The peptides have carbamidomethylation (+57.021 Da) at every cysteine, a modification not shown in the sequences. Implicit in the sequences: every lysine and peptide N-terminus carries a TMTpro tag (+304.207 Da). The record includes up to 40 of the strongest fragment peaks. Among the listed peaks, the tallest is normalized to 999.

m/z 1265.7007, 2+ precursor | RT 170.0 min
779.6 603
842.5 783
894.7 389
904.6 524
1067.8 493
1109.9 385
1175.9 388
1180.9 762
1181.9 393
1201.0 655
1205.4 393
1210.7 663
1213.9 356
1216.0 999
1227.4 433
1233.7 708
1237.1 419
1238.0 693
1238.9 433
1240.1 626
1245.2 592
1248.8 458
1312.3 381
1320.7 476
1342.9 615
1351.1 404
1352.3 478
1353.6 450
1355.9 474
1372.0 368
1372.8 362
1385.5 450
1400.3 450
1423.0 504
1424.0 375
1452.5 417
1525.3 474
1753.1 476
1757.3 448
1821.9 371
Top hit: VENGAEYILETIDSLQK
Assignment confidence: 0.90
Formula: C100[13C]14H186N22[15N]4O37 | Precursor error: +1.8 ppm | Bonds covered: 7 of 16 | From protein: SH2B adapter protein 2 (SH2B2, O14492) | Residues: 278-294 | Taxon: Homo sapiens | Order not fixed by the main ion series: V1-E6, T11-I12, S14-K17
Matched peaks:
- 1180.9: b8+
- 1238.0: y8+
- 779.6: y4+
- 904.6: b6+
- 1423.0: b10+
- 1067.8: b7+
- 1238.9: y8+ 13C
- 1351.1: y9+
- 1181.9: b8+ 13C
- 894.7: y5+
- 1424.0: b10+ 13C

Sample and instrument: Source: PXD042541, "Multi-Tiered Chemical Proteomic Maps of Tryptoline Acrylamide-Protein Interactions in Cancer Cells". Taxonomy: Homo sapiens. Protease: trypsin. MS2 fragmentation method: CID. The fragment scans are low resolution (about ±0.5 m/z).